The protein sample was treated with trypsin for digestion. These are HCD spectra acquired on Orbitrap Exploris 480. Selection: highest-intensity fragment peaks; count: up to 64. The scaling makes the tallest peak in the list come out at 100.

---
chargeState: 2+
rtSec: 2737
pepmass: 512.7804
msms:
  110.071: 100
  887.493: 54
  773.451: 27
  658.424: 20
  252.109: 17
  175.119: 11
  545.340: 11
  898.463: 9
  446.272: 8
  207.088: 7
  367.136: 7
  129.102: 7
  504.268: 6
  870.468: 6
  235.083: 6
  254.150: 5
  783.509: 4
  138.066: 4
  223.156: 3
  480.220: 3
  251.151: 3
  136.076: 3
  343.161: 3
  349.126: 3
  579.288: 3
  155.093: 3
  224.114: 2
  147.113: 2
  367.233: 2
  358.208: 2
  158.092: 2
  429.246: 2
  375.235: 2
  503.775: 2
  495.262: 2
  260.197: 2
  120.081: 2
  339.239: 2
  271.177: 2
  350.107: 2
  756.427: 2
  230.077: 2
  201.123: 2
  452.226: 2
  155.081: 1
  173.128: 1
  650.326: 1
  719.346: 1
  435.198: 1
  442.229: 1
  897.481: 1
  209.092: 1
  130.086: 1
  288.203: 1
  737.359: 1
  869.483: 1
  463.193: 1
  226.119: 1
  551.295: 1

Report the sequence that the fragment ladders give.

The precursor, m/z 512.7804 with charge state 2+, has neutral mass 1023.546 Da.

y ladder, read from the C-terminal end, beginning with water plus a proton (19.018):
y1 175.119: +156.101 = R
y2 288.203: +113.084 = L/I
y3 375.235: +87.032 = S
y4 446.272: +71.037 = A
y5 545.340: +99.068 = V
y6 658.424: +113.084 = L/I
y7 773.451: +115.027 = D
y8 887.493: +114.042 = N
MH+ exceeds the last y ion by 137.06, corresponding to H

The b ions, taken from the N-terminus, build up from a proton (1.007):
b2 252.109: +251.102 = a gap that may be H + N (this step gives no order)
b3 367.136: +115.027 = D
b4 480.220: +113.084 = L/I
b5 579.288: +99.068 = V
b6 650.326: +71.038 = A
b7 737.359: +87.033 = S
MH+ less water exceeds the last b ion by 269.18, corresponding to a gap that may be L/I + R (this step gives no order)

It matches HNDLVASIR, which is 1023.546 Da by calculation. These steps cannot tell L from I.

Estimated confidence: 0.99
Annotation:
110.071,immonium H
887.493,y8
773.451,y7
658.424,y6
252.109,b2
175.119,y1
545.340,y5
446.272,y4
367.136,b3
504.268,precursor-NH3++
870.468,y8-NH3
235.083,b2-NH3
480.220,b4
343.161,internal-NDL
349.126,b3-H2O
579.288,b5
224.114,a2
358.208,y3-NH3
158.092,y1-NH3
429.246,y4-NH3
375.235,y3
503.775,precursor-H2O++
271.177,y2-NH3
350.107,b3-NH3
756.427,y7-NH3
230.077,internal-ND
201.123,internal-SI
452.226,a4
173.128,internal-SI-CO
650.326,b6
719.346,b7-H2O
442.229,internal-NDLV
288.203,y2
737.359,b7
869.483,y8-H2O
463.193,b4-NH3
551.295,a5